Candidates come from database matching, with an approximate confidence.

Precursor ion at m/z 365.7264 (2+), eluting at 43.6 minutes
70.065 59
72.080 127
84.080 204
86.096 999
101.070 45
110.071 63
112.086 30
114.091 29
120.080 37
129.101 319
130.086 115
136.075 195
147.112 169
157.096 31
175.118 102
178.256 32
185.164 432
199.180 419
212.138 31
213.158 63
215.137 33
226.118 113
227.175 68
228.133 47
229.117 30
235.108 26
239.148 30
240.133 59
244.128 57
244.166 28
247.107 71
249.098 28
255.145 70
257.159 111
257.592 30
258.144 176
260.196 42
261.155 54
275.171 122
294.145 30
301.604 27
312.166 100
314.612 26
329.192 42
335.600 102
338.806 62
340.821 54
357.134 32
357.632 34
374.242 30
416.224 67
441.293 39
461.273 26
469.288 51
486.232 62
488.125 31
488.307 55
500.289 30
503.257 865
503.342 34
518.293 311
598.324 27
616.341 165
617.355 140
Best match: LVGSVQK
Assignment confidence: high, 99%
Not ruled out: -
Modifications: none
Measured neutral mass: 729.438 Da
Order taken from the database: none
Identified fragments:
72.080: V immonium
84.080: K-NH3 immonium
86.096: L/I immonium
101.070: Q immonium
129.101: y1-H2O
130.086: y1-NH3
147.112: y1
185.164: a2
213.158: b2
226.118: internal VGS-H2O
244.128: internal VGS
257.159: y2-H2O
258.144: y2-NH3
275.171: y2
374.242: y3
461.273: y4
500.289: y5-H2O
518.293: y5
617.355: y6

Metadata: Protease for the digest: trypsin. Fragmentation method: HCD.